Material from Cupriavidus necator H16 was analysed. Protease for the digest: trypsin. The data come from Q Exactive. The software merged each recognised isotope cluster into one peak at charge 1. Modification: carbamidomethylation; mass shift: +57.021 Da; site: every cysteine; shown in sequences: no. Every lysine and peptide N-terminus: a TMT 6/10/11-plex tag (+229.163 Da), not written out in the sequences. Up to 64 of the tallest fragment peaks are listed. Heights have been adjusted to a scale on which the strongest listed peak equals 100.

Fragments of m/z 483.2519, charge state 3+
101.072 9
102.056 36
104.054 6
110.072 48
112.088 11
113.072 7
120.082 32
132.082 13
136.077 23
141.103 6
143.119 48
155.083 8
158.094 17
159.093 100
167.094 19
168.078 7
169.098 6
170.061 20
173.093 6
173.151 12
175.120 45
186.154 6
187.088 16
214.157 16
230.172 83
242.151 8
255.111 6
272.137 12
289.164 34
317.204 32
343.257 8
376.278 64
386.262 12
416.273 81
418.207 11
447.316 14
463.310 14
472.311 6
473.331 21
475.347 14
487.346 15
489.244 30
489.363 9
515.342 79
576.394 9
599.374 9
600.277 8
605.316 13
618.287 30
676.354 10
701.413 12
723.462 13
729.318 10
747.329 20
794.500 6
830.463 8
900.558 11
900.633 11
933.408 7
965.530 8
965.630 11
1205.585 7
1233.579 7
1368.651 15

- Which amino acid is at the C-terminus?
  Arginine (R).

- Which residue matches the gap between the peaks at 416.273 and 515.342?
  A difference of 99.069 is observed; it matches valine (V), residue mass 99.068.

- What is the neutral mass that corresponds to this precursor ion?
  It comes to 1446.734 Da, via (m/z − 1.00728) × 3.

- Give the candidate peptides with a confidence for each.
  SVVWEEAENR
Confidence in the match: confident, 99%

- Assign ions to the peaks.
  175.120: y1
289.164: y2
418.207: y3
489.244: y4
618.287: y5
747.329: y6
933.408: y7
317.204: b1
416.273: b2
515.342: b3
830.463: b5
158.094: y1-NH3
272.137: y2-NH3
600.277: y5-H2O
729.318: y6-H2O
487.346: a3
102.056: E immonium
112.088: R-NH3 immonium
159.093: W immonium
230.172: whole tag

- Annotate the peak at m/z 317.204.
  Ion: b1. m/z: 317.204. Corresponds to the first residue (S), charge 1+.

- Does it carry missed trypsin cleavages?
  No.

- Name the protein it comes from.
  Ornithine carbamoyltransferase (argF, Q0K783), residues 282 to 291.

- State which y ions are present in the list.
  y1, y2, y3, y4, y5, y6 and y7.